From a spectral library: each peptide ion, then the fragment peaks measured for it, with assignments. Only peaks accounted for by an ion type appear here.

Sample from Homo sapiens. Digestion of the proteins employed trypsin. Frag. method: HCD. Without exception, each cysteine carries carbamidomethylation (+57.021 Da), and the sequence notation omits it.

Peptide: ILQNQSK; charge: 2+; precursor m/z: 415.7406
84.045	11	immonium Q-NH3
84.082	23	immonium K-NH3
86.097	100	immonium L/I
87.056	3	immonium N
101.072	8	immonium Q
129.103	18	y1-H2O
130.087	7	y1-NH3
147.113	11	y1
199.181	28	a2
227.177	5	b2
234.146	5	y2
345.180	2	y3-NH3
359.202	3	y6²⁺
362.204	2	y3
476.248	10	y4
586.297	4	y5-H2O
587.279	10	y5-NH3
604.307	9	y5
717.391	7	y6
How sure: 0.99

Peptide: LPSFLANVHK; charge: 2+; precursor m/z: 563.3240
84.081	30	immonium K-NH3
86.097	100	immonium L/I
87.056	16	immonium N
110.072	33	immonium H
120.081	33	immonium F
129.103	24	y1-H2O
130.087	13	y1-NH3
147.113	31	y1
183.150	24	a2
211.144	14	b2
266.162	11	y2-H2O
284.172	22	y2
506.783	40	y9²⁺
568.321	20	y5
681.405	18	y6
828.474	22	y7
915.510	32	y8
How sure: 0.99

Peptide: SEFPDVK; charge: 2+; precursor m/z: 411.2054
60.045	23	a1
70.066	47	immonium P
72.082	45	immonium V
84.045	19	immonium E-H2O
84.082	33	immonium K-NH3
88.040	8	immonium D
102.056	18	immonium E
120.081	94	immonium F
129.103	43	y1-H2O
130.087	19	y1-NH3
147.113	44	y1
185.092	5	int. PD-CO
189.087	100	a2
213.087	27	int. PD
217.082	71	b2
217.133	6	int. FP-CO
228.171	6	y2-H2O
229.634	8	y4²⁺
245.129	8	int. FP
246.182	66	y2
360.157	22	int. FPD
361.212	14	y3
458.262	38	y4
459.226	6	int. FPDV
587.322	6	y5-H2O
605.330	28	y5
How sure: 0.99